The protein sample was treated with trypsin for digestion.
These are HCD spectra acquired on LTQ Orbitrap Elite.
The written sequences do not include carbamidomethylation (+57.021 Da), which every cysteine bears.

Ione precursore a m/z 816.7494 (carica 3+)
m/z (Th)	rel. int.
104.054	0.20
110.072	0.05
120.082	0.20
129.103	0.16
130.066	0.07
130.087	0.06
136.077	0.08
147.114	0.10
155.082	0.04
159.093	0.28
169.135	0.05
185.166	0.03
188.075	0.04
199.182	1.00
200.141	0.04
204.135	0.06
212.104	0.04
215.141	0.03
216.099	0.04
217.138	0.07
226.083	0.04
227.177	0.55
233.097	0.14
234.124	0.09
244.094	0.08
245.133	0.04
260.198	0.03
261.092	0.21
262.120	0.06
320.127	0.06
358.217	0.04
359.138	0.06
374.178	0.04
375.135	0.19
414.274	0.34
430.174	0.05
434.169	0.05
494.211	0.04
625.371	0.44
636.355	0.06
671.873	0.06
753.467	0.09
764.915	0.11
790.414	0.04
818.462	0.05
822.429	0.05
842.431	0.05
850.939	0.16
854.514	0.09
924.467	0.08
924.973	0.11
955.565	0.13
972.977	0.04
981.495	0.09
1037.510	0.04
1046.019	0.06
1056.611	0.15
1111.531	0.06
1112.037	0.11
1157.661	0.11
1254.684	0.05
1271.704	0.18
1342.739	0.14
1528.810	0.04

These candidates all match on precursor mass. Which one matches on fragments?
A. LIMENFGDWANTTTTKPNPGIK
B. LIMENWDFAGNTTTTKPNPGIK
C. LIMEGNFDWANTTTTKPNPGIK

The answer is A. The counts of b and y ions that match are 23 for A, 17 for B and 21 for C.

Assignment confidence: firm
Fragment matches:
104.054,M immonium
120.082,F immonium
129.103,y1-H2O
130.087,y1-NH3
147.114,y1
155.082,int(PG)
159.093,W immonium
199.182,a2
212.104,int(PN)
216.099,int(NT)
217.138,int(IM-CO)
226.083,int(EN-H2O)
227.177,b2
233.097,int(ME-CO)
234.124,int(NF-CO)
244.094,int(EN)
245.133,int(IM)
260.198,y2
261.092,int(ME)
262.120,int(NF)
320.127,int(FGD)
358.217,b3
359.138,int(GDW)
374.178,int(IME)
375.135,int(MEN)
414.274,y4
430.174,int(GDWA)
434.169,int(NFGD)
625.371,y6
636.355,y12^2
671.873,y13^2
753.467,y7
764.915,y14^2
822.429,y15^2
842.431,y16-NH3^2
850.939,y16^2
854.514,y8
924.467,y17^2
924.973,y17^2+i
955.565,y9
972.977,y18-NH3^2
981.495,y18^2
1037.510,y19-NH3^2
1046.019,y19^2
1056.611,y10
1111.531,y20^2
1112.037,y20^2+i
1157.661,y11
1254.684,y12-NH3
1271.704,y12
1342.739,y13
1528.810,y14